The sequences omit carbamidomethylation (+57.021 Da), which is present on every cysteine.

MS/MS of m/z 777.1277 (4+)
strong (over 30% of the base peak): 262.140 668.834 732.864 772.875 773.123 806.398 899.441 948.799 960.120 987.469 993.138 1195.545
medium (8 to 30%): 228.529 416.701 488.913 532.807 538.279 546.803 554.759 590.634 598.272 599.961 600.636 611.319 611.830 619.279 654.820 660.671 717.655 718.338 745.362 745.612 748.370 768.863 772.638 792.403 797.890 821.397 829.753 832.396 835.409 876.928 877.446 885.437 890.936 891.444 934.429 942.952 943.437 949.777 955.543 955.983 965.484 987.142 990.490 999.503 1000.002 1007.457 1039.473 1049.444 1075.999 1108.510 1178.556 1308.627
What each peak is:
y(2): 262.140
y(5): 619.279
y(7): 832.396
y(7)^2: 416.701
y(9): 1108.510
y(9)^2: 554.759
y(10): 1195.545
y(10)^2: 598.272
y(11): 1308.627
y(11)^2: 654.820
y(13)^2: 821.397
y(14)^2: 885.437
y(16)^2: 1007.457
y(17)^2: 1075.999
y(17)^3: 717.655
y(23)^3: 960.120
y(24)^3: 993.138
b(8): 955.543
b(9)^2: 546.803
b(10)^2: 611.319
b(11)^2: 668.834
b(12)^2: 732.864
b(12)^3: 488.913
b(13)^2: 806.398
b(14)^2: 899.441
b(14)^3: 599.961
b(15)^2: 955.983
b(16)^2: 999.503
b(20)^3: 829.753
b(23)^3: 948.799
b(24)^3: 987.142
y(8)-H2O: 943.437
y(15)-NH3^2: 934.429
b(9)-NH3^2: 538.279
b(13)-NH3^2: 797.890
b(14)-NH3^2: 890.936
b(16)-H2O^2: 990.490
p-H2O^4: 772.638
p-NH3^4: 772.875
p-NH3^4 isotope: 773.123
b(14)-NH3^2 isotope: 891.444
b(24)^3 isotope: 987.469
b(16)^2 isotope: 1000.002
Peptide call: KVSQREQVHEDQFWLSFEGRPMEDK, 99%
Modified residues: none
Formula: C136H205N39O43S
Calculated mass: 3104.4774 Da
Neutral mass: 3104.482 Da
Order not shown by the fragments: S3-V8, F17-E18, G19-R20, P21-E23

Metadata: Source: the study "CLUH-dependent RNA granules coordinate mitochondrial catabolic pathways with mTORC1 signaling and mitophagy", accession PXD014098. Derived from Mus musculus. The sample: material: primary hepatocytes; genotype: liver-specific Cluh knockout. Protease: trypsin. Data were collected with HCD fragmentation on Q Exactive.